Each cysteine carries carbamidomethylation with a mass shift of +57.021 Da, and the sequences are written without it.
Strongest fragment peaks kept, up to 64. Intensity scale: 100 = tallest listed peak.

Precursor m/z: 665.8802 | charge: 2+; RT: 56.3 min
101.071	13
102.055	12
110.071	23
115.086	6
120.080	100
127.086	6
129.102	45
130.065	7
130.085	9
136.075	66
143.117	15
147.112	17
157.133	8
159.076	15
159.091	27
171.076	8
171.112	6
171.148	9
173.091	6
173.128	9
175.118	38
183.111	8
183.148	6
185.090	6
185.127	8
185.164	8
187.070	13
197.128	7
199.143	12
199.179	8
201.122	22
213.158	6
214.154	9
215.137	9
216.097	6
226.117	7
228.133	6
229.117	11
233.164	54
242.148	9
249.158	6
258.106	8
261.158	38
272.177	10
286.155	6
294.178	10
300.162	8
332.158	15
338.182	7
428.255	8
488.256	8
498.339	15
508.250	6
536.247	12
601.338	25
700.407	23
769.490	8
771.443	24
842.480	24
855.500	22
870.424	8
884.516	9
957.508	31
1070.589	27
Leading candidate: LFLDAAVIQQGR [secure, 99%]
Modifications: none | Formula: C60H99N17O17 | Calculated mass: 1329.7405 Da | Bonds covered: 8 of 11 | Measured neutral mass: 1329.746 Da
Labelled peaks:
101.071	13 "immonium Q"
102.055	12 "?"
110.071	23 "?"
115.086	6 "?"
120.080	100 "immonium F"
127.086	6 "?"
129.102	45 "?"
130.065	7 "?"
130.085	9 "?"
136.075	66 "?"
143.117	15 "?"
147.112	17 "?"
157.133	8 "?"
159.076	15 "?"
159.091	27 "?"
171.076	8 "?"
171.112	6 "?"
171.148	9 "?"
173.091	6 "?"
173.128	9 "?"
175.118	38 "y1+"
183.111	8 "?"
183.148	6 "?"
185.090	6 "?"
185.127	8 "?"
185.164	8 "?"
187.070	13 "?"
197.128	7 "?"
199.143	12 "?"
199.179	8 "?"
201.122	22 "?"
213.158	6 "?"
214.154	9 "?"
215.137	9 "?"
216.097	6 "?"
226.117	7 "?"
228.133	6 "?"
229.117	11 "?"
233.164	54 "a2+"
242.148	9 "internal AAV"
249.158	6 "?"
258.106	8 "internal DAA"
261.158	38 "b2+"
272.177	10 "?"
286.155	6 "?"
294.178	10 "?"
300.162	8 "?"
332.158	15 "?"
338.182	7 "?"
428.255	8 "?"
488.256	8 "y4+"
498.339	15 "?"
508.250	6 "?"
536.247	12 "?"
601.338	25 "y5+"
700.407	23 "y6+"
769.490	8 "?"
771.443	24 "y7+"
842.480	24 "y8+"
855.500	22 "?"
870.424	8 "?"
884.516	9 "?"
957.508	31 "y9+"
1070.589	27 "y10+"

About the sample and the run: The biological material was derived from Phaeodactylum tricornutum. Experimental condition: material: cells. The protein sample was treated with trypsin for digestion. Mass spectrometer: Q Exactive Plus.